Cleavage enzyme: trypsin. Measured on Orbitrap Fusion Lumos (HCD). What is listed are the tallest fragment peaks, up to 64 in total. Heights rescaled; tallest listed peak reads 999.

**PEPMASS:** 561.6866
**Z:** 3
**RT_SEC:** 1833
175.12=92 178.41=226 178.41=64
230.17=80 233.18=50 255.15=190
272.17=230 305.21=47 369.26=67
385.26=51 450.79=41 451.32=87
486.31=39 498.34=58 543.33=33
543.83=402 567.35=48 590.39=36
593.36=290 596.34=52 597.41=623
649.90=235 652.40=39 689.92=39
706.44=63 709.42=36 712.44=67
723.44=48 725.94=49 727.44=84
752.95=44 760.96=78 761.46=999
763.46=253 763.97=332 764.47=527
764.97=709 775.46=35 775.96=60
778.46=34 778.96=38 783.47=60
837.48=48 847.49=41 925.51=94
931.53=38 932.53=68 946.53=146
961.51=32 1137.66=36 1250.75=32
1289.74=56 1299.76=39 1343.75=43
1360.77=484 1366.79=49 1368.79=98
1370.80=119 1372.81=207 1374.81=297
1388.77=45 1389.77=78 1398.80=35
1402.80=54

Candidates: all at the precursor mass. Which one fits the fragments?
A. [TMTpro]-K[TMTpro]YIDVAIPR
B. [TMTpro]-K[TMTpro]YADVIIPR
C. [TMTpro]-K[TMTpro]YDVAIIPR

B, sequence [TMTpro]-K[TMTpro]YADVIIPR. How many b and y ions does each candidate match? 9 for A, 15 for B and 11 for C.

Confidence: 99%
Matched peaks:
y1 175.12
y2-NH3 255.15
y2 272.17
tag ion 305.21
b1^2+ 369.26
y3 385.26
b2^2+ 450.79
b3^2+ 486.31
y4 498.34
b4^2+ 543.83
b5^2+ 593.36
y5 597.41
b6^2+ 649.90
b7^2+ 706.44
y6 712.44
y7 783.47
y8 946.53